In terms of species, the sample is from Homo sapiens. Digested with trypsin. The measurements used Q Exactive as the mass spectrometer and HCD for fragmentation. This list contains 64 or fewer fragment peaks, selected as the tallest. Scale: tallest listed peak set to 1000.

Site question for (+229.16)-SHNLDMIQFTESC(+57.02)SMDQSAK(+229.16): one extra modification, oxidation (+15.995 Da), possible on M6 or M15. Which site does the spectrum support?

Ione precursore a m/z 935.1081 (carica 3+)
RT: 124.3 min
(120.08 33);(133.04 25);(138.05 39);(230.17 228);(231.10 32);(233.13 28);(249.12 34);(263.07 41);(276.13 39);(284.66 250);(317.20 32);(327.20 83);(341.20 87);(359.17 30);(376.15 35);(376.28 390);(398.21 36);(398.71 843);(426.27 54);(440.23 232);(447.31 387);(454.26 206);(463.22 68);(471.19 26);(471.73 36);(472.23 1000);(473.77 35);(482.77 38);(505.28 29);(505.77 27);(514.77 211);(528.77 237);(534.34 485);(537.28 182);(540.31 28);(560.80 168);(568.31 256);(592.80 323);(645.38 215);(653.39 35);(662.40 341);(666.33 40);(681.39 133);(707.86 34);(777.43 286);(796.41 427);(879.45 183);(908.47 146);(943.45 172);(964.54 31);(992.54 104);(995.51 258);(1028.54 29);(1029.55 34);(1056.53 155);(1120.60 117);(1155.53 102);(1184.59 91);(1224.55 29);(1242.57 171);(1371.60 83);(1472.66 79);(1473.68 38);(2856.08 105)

b6 2+ at 472.23, b8 2+ at 592.80 and y7 at 995.51: consistent with M6, not with M15. So it is M6: (+229.16)-SHNLDM(+15.99)IQFTESC(+57.02)SMDQSAK(+229.16).

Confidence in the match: confident, 99%
Labelled peaks:
  472.23 b6 2+
  398.71 b5 2+
  534.34 y3
  796.41 b5
  376.28 y1
  447.31 y2
  662.40 y4
  592.80 b8 2+
  777.43 y5
  995.51 y7
  568.31 b3
  284.66 b3 2+
  528.77 b7 2+
  230.17 intact tag
  645.38 y4-NH3
  454.26 b2
  879.45 b6-CH4SO
  943.45 b6
  1242.57 y9
  1056.53 b7
  908.47 y6
  681.39 b4
  1120.60 b8-CH4SO
  992.54 b7-CH4SO
  1155.53 y8
  1184.59 b8
  341.20 b4 2+
  1371.60 y10
  1472.66 y11
  463.22 b6-H2O 2+
  426.27 a2
  263.07 internal DM(+15.99)
  666.33 b9 2+
  276.13 internal QF
  653.39 a4
  376.15 internal LDM(+15.99)
  249.12 internal FT
  1029.55 a7 isotope
  707.86 b10-H2O 2+
  120.08 immonium F
  317.20 b1
  231.10 internal TE
  1224.55 y9-H2O
  1028.54 a7
  540.31 a3
  133.04 immonium C(cam)